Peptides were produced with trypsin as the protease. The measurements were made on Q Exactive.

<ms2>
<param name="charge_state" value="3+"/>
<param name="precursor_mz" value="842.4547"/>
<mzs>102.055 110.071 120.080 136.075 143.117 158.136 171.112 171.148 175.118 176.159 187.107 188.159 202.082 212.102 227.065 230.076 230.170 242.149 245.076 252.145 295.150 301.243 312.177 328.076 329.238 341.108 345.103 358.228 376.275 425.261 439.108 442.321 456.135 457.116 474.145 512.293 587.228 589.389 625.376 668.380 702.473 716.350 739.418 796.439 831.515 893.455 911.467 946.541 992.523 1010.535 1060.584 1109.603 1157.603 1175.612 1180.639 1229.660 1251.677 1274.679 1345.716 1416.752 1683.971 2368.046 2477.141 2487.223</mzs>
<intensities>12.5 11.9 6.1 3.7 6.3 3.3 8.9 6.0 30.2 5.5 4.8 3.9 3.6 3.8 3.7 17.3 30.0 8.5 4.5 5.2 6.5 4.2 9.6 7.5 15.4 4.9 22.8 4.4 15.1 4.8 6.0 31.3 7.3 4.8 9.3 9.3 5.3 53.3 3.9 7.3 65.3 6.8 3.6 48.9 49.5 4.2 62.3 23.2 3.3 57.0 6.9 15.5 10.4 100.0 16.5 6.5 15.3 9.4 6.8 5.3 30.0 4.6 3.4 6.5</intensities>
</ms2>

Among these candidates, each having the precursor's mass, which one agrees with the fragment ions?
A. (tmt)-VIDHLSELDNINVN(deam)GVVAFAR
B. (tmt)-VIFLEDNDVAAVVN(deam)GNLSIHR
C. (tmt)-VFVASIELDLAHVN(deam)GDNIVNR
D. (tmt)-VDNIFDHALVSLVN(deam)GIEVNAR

B
How many b and y ions match? 6 for A, 23 for B, 2 for C and 2 for D.

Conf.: 99%
Explained peaks: 102.055 [Imm-E], 110.071 [Imm-H], 120.080 [Imm-F], 143.117 [internal VA-CO], 171.112 [internal VA], 175.118 [y1], 202.082 [internal DN-CO], 227.065 [internal ED-H2O], 230.076 [internal DN], 230.170 [whole tag], 242.149 [internal VAA], 245.076 [internal ED], 295.150 [y2-NH3], 301.243 [a1], 312.177 [y2], 329.238 [b1], 345.103 [internal DND], 425.261 [y3], 442.321 [b2], 474.145 [internal EDND], 512.293 [y4], 589.389 [b3], 625.376 [y5], 702.473 [b4], 739.418 [y6], 796.439 [y7], 831.515 [b5], 893.455 [y8-H2O], 911.467 [y8], 946.541 [b6], 992.523 [y9-H2O], 1010.535 [y9], 1060.584 [b7], 1109.603 [y10], 1157.603 [b8-H2O], 1175.612 [b8], 1180.639 [y11], 1251.677 [y12], 1274.679 [b9], 1345.716 [b10], 1416.752 [b11]